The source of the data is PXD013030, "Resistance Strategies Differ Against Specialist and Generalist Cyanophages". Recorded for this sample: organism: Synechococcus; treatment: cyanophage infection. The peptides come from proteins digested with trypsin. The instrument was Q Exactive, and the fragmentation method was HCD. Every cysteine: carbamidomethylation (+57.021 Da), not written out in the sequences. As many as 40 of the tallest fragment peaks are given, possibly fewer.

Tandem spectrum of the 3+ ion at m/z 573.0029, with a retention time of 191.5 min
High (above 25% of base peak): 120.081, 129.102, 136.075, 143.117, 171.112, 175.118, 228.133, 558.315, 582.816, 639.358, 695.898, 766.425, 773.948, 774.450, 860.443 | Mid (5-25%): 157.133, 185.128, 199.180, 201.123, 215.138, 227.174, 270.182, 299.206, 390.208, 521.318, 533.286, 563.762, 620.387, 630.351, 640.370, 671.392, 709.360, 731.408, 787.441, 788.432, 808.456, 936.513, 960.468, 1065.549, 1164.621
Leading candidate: GIGVLLVEQHLHFVR
Estimated confidence: very strong, 99%
Mods: none
Theoretical neutral mass: 1715.9835 Da
Matched intensity: 66%
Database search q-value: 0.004
Precursor neutral mass: 1715.987 Da
Order not shown by the fragments: G1-I2, H12-V14
Identified fragments: 175.12 y1, 558.32 y4, 671.39 y5, 808.46 y6, 936.51 y7, 1065.55 y8, 533.29 y8(2+), 1164.62 y9, 582.82 y9(2+), 639.36 y10(2+), 695.90 y11(2+), 773.95 y13(2+), 171.11 b2, 228.13 b3, 630.35 y10-H2O(2+), 143.12 a2, 199.18 internal LL-CO, 227.17 internal LL, 270.18 internal IGV, 120.08 F immonium, 774.45 y13(2+) M+1